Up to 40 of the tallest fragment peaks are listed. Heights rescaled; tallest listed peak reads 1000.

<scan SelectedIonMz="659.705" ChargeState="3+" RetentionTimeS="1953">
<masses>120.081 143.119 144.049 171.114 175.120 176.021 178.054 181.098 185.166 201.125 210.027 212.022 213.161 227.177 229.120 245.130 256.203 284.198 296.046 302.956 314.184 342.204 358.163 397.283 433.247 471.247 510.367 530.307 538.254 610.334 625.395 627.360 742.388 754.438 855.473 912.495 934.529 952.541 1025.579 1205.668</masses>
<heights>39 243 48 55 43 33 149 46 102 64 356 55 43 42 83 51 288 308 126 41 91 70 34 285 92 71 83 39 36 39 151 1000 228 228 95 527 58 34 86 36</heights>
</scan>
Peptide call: (+57.02)-ILILDEPTIGLDPNQIR
ID confidence: fairly high
Bond coverage: 13 of 16
Protein: Putative ABC-type transport system (ATPase component) (KsCSTR_20420, Q1Q2T1)
Measured neutral mass: 1976.093 Da
Annotation: 143.119 -> a1; 171.114 -> b1; 175.120 -> y1; 201.125 -> internal-LD-CO; 227.177 -> internal-LI; 229.120 -> internal-LD; 256.203 -> a2; 284.198 -> b2; 314.184 -> y5 2+; 342.204 -> internal-ILD; 358.163 -> internal-LDE; 397.283 -> b3; 471.247 -> internal-ILDE; 510.367 -> b4; 530.307 -> y4; 610.334 -> y5-NH3; 625.395 -> b5; 627.360 -> y5; 742.388 -> y6; 754.438 -> b6; 855.473 -> y7; 912.495 -> y8; 934.529 -> b8-H2O; 952.541 -> b8; 1025.579 -> y9; 1205.668 -> y11-H2O

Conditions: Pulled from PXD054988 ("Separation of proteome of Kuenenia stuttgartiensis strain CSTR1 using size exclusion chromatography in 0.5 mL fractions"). The sample is from Candidatus Kuenenia stuttgartensis. French press lysis, SEC (Superdex 200, 100 mM ammonium bicarbonate), GAPDH internal standard, DTT/IAA, trypsin digestion, C18 desalting, nano-LC-MS/MS on Orbitrap Fusion, 60 min gradient. Conditions of this sample: run type: fraction series; strain: CSTR1; material: cell extract; extract: size exclusion fraction F3 (0.5 mL); fraction: F3. The proteins underwent trypsin digestion. Fragmentation by HCD; spectra measured on Orbitrap Fusion.